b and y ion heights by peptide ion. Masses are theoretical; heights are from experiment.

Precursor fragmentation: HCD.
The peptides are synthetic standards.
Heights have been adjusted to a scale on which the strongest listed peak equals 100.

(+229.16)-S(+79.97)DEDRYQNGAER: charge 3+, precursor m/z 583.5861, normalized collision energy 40
175.1190 85 y1
304.1616 5 y2
375.1987 3 y3
397.1686 7 b1
432.2201 100 y4
456.6867 5 b5++
497.2467 16 y8++
512.1955 14 b2
546.2631 11 y5
554.7601 16 y9++
619.2814 17 y10++
674.3217 11 y6
837.3849 5 y7

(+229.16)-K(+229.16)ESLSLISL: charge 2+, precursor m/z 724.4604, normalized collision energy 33
219.1339 9 y2
332.2180 2 y3
458.7970 6 b4++
502.3130 34 b5++
558.8551 100 b6++
587.4281 1 b1
615.3971 83 b7++
645.4182 1 y6
658.9131 35 b8++
716.4707 1 b2
916.5868 2 b4
1003.6188 3 b5
1116.7029 5 b6
1229.7870 2 b7

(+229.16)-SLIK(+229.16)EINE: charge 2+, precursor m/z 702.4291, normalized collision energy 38
262.1034 6 y2
317.2022 38 b1
430.2863 45 b2
450.8178 25 b4++
515.3391 100 b5++
543.3704 34 b3
571.8811 46 b6++
628.9026 46 b7++
861.4879 25 y5
974.5720 12 y6
1029.6709 5 b5
1087.6560 12 y7

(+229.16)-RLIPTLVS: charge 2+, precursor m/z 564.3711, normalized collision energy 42
106.0499 3 y1
205.1183 17 y2
355.2498 27 b4++
386.2713 19 b1
405.7736 100 b5++
462.3156 57 b6++
499.3554 14 b2
511.8498 9 b7++
612.4395 23 b3
709.4922 3 b4
810.5399 57 b5
923.6240 27 b6

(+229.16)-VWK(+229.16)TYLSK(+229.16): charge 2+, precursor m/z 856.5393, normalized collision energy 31
329.2386 69 b1
376.2757 95 y1
463.3078 60 y2
515.3179 17 b2
576.3918 39 y3
599.3840 28 y6++
625.3891 24 b6++
692.4236 100 y7++
739.4551 33 y4
840.5028 64 y5
872.5758 54 b3
973.6235 31 b4
1136.6869 31 b5
1197.7607 38 y6
1249.7709 45 b6
1336.8030 29 b7
1383.8401 72 y7

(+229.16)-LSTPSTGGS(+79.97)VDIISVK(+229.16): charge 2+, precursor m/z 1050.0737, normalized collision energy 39
343.2543 38 b1
376.2757 100 y1
430.2863 45 b2
475.3441 23 y2
531.3340 38 b3
562.3762 48 y3
675.4603 15 y4
715.4188 8 b5
788.5443 17 y5
816.4664 7 b6
873.4879 6 b7
903.5712 7 y6
930.5094 3 b8

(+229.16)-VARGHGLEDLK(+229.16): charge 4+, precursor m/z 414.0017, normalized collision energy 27
245.1835 5 y2++
250.8239 3 b5+++
269.8311 5 b6+++
307.5258 3 b7+++
350.5400 15 b8+++
367.2183 1 y4++
375.7322 8 b5++
376.2757 100 y1
388.8823 55 b9+++
404.2430 46 b6++
460.7850 25 b7++
489.3598 14 y2
525.3063 14 b8++
582.8198 79 b9++
604.3867 9 y3
733.4293 2 y4

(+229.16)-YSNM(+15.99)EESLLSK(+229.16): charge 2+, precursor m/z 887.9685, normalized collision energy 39
376.2757 95 y1
393.2336 72 b1
453.2789 3 y6++
463.3078 100 y2
480.2656 37 b2
576.3918 52 y3
594.3085 43 b3
689.4759 25 y4
741.3439 5 b4
776.5079 40 y5
905.5505 19 y6
999.4291 5 b6
1034.5931 15 y7
1199.5452 4 b8

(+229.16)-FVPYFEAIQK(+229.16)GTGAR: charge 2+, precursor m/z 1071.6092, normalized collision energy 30
175.1190 5 y1
377.2386 59 b1
461.2467 5 y5
476.3070 100 b2
565.8458 2 y9++
736.4232 4 b4
833.9594 16 y13++
883.4915 9 b5
946.5632 5 y7
984.5534 3 b14++
1012.5341 5 b6
1059.6472 2 y8
1083.5713 3 b7
1130.6843 7 y9
1196.6553 3 b8
1259.7269 4 y10
1406.7953 4 y11
1569.8586 2 y12
1666.9114 27 y13
1765.9799 3 y14

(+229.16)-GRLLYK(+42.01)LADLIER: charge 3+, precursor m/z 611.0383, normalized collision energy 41
175.1190 30 y1
222.1500 8 b2++
304.1616 4 y2
335.2341 2 b4++
501.8185 19 b6++
530.3297 34 y4
558.3605 11 b7++
593.8791 5 b8++
645.3566 9 y5
651.3926 100 b9++
707.9346 10 b10++
716.3937 20 y6
764.4766 3 b11++
828.9979 5 b12++
829.4778 19 y7
832.5242 19 b5
999.5833 11 y8
1162.6466 4 y9
1301.7778 4 b9

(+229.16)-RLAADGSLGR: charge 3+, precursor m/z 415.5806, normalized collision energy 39
173.1159 1 y3++
175.1190 49 y1
193.6393 32 b1++
216.6319 1 y4++
232.1404 26 y2
250.1813 5 b2++
285.6999 9 b3++
321.2184 7 b4++
345.2245 22 y3
378.7319 100 b5++
386.2713 4 b1
407.2426 22 b6++
432.2565 18 y4
450.7587 50 b7++
489.2780 94 y5
507.3007 7 b8++
535.8114 11 b9++
570.3925 2 b3
604.3049 29 y6
641.4296 2 b4
675.3420 12 y7
746.3792 7 y8
756.4565 3 b5
813.4780 2 b6
859.4632 6 y9
900.5101 6 b7

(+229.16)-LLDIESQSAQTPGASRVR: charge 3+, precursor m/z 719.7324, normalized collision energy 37
175.1190 42 y1
259.1639 1 y4++
274.1874 8 y2
294.6824 3 y5++
343.2543 29 b1
371.7196 56 y7++
422.2434 14 y8++
430.2885 2 y3
456.3383 18 b2
486.2727 6 y9++
517.3205 3 y4
521.7913 9 y10++
565.3073 10 y11++
571.3653 100 b3
588.3576 2 y5
629.3365 6 y12++
645.3791 7 y6
672.8525 37 y13++
684.4493 59 b4
737.3738 6 y14++
742.4318 67 y7
793.9159 54 y15++
813.4919 74 b5
843.4796 16 y8
851.4294 10 y16++
900.5240 24 b6
907.9714 18 y17++
942.5048 10 b16++
971.5381 9 y9
992.0391 11 b17++
1028.5825 11 b7
1042.5752 4 y10
1115.6146 10 b8
1129.6073 5 y11
1186.6517 9 b9
1314.7102 3 b10